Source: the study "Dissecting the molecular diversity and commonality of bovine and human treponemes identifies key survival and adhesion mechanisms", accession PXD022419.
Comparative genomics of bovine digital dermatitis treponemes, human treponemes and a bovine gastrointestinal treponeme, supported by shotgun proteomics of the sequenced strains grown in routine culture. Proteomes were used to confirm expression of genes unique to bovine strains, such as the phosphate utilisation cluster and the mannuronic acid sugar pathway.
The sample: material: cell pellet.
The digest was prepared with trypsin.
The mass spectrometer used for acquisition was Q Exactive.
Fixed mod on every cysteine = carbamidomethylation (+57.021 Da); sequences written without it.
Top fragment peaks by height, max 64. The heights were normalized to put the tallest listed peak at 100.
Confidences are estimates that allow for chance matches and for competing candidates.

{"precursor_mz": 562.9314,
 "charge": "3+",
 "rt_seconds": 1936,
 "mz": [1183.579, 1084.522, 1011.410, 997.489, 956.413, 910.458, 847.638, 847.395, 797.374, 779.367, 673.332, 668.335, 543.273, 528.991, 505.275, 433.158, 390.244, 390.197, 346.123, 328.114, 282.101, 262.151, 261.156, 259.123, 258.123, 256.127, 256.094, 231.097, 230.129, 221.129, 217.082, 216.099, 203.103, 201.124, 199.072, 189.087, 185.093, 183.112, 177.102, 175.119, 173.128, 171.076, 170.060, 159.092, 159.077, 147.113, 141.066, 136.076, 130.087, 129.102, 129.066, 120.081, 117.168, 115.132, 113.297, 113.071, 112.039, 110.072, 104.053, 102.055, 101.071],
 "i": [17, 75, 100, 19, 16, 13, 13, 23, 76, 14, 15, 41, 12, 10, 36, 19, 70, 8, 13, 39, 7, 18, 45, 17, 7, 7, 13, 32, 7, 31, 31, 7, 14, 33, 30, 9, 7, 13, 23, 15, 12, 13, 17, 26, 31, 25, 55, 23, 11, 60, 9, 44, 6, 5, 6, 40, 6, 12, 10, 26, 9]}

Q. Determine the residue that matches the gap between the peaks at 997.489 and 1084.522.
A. The gap comes to 87.033. The residue that fits is serine (S), residue mass 87.032.

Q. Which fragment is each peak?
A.
797.374 → y6
1084.522 → y9
390.244 → y3
129.102 → y1-H2O
141.066 → b2-H2O
668.335 → y5
328.114 → int DTE-H2O
505.275 → y4
159.077 → b2
102.055 → Imm-E
147.113 → y1
136.076 → Imm-Y
997.489 → y8
1183.579 → y10
779.367 → y6-H2O
256.094 → b3-H2O
910.458 → y7
346.123 → int DTE
130.087 → y1-NH3

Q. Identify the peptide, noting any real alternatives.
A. GTDTEVSSIEYDSRK
Conf.: 99%
Could also be: none

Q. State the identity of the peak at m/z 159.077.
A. Ion b2 is the peak at m/z 159.077: the first 2 residues (GT), charge 1+.